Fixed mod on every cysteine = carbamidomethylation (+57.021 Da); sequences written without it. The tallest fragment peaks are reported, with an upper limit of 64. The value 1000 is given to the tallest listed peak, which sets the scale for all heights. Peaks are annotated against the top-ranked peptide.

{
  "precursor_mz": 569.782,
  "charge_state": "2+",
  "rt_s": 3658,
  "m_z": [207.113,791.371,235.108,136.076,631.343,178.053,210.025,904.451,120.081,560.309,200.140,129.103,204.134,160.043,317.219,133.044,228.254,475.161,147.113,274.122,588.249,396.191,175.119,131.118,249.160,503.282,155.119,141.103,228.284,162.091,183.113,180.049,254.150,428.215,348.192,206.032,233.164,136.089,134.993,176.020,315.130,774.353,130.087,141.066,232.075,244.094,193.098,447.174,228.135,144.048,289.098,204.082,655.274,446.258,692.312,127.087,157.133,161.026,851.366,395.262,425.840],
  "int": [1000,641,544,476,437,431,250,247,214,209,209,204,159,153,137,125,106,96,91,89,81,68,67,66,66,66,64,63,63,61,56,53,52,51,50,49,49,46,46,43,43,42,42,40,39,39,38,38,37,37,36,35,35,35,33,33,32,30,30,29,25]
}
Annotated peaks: immonium F 120.08, y1-H2O 129.10, y1-NH3 130.09, immonium C(cam) 133.04, y1 147.11, int CA-CO 204.08, y2 204.13, a2 207.11, int CA 232.08, b2 235.11, int GGE 244.09, int IC 274.12, int CAG 289.10, int AGGE 315.13, y3 317.22, b3 348.19, y8 2+ 396.19, y4 446.26, y5 503.28, y6 560.31, y7 631.34, y8-NH3 774.35, y8 791.37, y9 904.45
Candidates: {"SFICAGGELGK": "99%"}
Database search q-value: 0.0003
From protein: Phenoloxidase-activating factor 2 (LOC112467240, A0A6J1R940)
Residues: 400-410
Neutral mass: 1137.549 Da

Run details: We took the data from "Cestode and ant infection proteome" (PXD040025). Origin (species): Temnothorax nylanderi. The study asks how the cestode Anomotaenia brevis changes its ant intermediate host Temnothorax nylanderi, which lives longer and changes behaviour and colour when infected. Haemolymph proteomes of infected ants and uninfected ants were compared to find parasite-secreted proteins and shifts in host proteins. The peptides result from digestion with trypsin. Peptides were fragmented with HCD and the spectra were recorded on Q Exactive HF.